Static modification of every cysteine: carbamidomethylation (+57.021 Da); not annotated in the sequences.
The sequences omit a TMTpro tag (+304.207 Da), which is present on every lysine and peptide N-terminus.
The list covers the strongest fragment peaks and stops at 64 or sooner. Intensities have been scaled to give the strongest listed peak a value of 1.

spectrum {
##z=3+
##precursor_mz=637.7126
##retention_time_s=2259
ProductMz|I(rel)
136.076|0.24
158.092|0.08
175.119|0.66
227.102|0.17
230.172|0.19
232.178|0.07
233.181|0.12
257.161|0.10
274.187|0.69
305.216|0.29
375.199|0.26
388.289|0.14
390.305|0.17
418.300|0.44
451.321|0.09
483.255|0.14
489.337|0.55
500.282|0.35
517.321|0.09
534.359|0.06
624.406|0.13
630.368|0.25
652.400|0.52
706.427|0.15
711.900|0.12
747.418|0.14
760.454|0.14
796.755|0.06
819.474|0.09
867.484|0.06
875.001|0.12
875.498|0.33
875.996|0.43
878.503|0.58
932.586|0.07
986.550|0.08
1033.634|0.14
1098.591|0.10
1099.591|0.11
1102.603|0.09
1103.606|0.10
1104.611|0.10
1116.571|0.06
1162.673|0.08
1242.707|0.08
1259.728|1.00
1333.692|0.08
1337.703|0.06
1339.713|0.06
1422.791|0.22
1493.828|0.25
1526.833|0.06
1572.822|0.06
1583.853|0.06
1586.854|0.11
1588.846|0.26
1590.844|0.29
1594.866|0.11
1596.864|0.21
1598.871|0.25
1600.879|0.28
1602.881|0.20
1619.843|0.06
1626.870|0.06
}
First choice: LAYPETKPEVR
Match confidence: high, 99%
Also possible: n/a
Formula: C75[13C]14H145N17[15N]4O24
Theoretical neutral mass: 1910.1122 Da
Explained intensity: 59%
Bonds covered: 9 of 10
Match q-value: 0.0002
Observed mass: 1910.116 Da
Order not shown by the fragments: P8-E9
Explained peaks:
175.12  y1
274.19  y2
500.28  y4
932.59  y5
1033.63  y6
517.32  y6^2
1162.67  y7
1259.73  y8
630.37  y8^2
1422.79  y9
711.90  y9^2
1493.83  y10
747.42  y10^2
418.30  b1
489.34  b2
652.40  b3
706.43  b7^2
819.47  b9^2
158.09  y1-NH3
257.16  y2-NH3
483.26  y4-NH3
1242.71  y8-NH3
390.31  a1
624.41  a3
227.10  internal PE
534.36  internal TK
760.45  internal PETK
986.55  internal PETKPE
136.08  Imm-Y
305.22  whole tag

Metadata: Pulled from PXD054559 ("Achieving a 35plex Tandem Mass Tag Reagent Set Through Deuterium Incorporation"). Source organism: Homo sapiens. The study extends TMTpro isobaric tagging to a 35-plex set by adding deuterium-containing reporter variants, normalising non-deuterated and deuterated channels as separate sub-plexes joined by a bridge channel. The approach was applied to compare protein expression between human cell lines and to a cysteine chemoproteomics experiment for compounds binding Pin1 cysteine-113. The sample: material: cells. The peptides result from digestion with trypsin. Frag. method: HCD.